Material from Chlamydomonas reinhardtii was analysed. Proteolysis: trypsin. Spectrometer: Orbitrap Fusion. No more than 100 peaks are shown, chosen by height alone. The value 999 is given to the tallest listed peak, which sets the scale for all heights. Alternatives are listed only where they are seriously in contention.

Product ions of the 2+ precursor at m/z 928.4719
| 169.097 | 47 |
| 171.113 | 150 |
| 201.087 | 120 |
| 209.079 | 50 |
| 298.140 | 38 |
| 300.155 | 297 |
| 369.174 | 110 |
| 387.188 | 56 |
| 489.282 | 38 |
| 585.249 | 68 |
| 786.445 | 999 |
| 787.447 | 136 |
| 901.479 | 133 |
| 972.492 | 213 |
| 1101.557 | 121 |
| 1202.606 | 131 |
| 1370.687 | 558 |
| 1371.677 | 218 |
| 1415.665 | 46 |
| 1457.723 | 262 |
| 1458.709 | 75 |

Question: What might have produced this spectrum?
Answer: VAEVSPATEADPSIAAATR
Posterior probability: 0.99
Not ruled out: n/a

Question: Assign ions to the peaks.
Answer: 489.282 [y5], 786.445 [y8], 901.479 [y9], 972.492 [y10], 1101.557 [y11], 1202.606 [y12], 1370.687 [y14], 1457.723 [y15], 171.113 [b2], 300.155 [b3], 169.097 [int(PA)], 201.087 [int(AE)], 387.188 [int(AEVS)], 585.249 [int(PATEAD)], 787.447 [y8 M+1]